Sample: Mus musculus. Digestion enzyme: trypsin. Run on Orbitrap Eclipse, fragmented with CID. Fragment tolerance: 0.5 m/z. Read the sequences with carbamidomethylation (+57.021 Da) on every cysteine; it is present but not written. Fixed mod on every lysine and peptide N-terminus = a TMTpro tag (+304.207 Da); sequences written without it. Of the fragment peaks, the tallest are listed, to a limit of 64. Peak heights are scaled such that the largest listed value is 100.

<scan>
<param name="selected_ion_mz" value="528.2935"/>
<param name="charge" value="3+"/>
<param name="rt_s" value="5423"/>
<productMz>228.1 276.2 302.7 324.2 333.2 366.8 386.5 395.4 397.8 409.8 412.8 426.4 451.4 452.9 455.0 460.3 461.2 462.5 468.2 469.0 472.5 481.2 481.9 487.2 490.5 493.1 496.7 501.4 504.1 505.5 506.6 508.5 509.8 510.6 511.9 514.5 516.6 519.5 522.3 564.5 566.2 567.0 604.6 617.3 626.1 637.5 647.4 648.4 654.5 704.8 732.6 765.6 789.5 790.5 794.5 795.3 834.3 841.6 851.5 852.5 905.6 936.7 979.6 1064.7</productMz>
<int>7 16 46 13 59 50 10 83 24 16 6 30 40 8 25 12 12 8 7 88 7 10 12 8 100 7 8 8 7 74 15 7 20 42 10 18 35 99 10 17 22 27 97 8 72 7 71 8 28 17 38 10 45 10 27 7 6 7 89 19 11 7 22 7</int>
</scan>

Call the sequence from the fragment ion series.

Precursor neutral mass is 1581.859 Da (m/z 528.2935, charge state 3+).

From the C-terminus, the y series, with water plus one proton (19.018) as its origin:
y2 276.2: +257.2 = tentatively A + W, or C(+57.02) + P, or E + Q, or R + T, order unknown
y3 333.2: +57.0 = G
y4 519.5: +186.3 = W
y5 647.4: +127.9 = Q
y6 794.5: +147.1 = F
y7 851.5: +57.0 = G
y8 979.6: +128.1 = Q
From the end of the y ladder to the whole peptide (MH+): 603.3 = tentatively L/I + W, after taking off the terminal +304.21, order unknown

Beginning at a proton (1.007), read the b ions from the N-terminus:
b2 505.5: +504.5 = tentatively A + E, or L/I + S, or T + V, after taking off the terminal +304.21, order unknown
b3 604.6: +99.1 = V
b4 732.6: +128.0 = Q
b5 789.5: +56.9 = G
b6 936.7: +147.2 = F
b7 1064.7: +128.0 = Q

Partial sequence: [504.5]VQGFQWG[257.2].

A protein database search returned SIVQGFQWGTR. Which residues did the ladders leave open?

[+304.2071]-SI accounts for the 504.5 gap (calc. 504.323).
TR accounts for the 257.2 gap (calc. 257.149).
Total: 1581.859 Da calculated, 1581.859 Da from the precursor.

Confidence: very high
Assigned peaks:
y2+	276.2
y5++	324.2
y3+	333.2
b5-H2O++	386.5
b5++	395.4
y6++	397.8
y7++	426.4
b6++	469.0
y8++	490.5
y4-H2O+	501.4
b2+	505.5
b2+ 13C	506.6
y4+	519.5
b3+	604.6
b8++	626.1
y5+	647.4
y5+ 13C	648.4
b9++	654.5
b10++	704.8
b4+	732.6
b5+	789.5
b5+ 13C	790.5
y6+	794.5
y6+ 13C	795.3
y7+	851.5
y7+ 13C	852.5
b6+	936.7
y8+	979.6
b7+	1064.7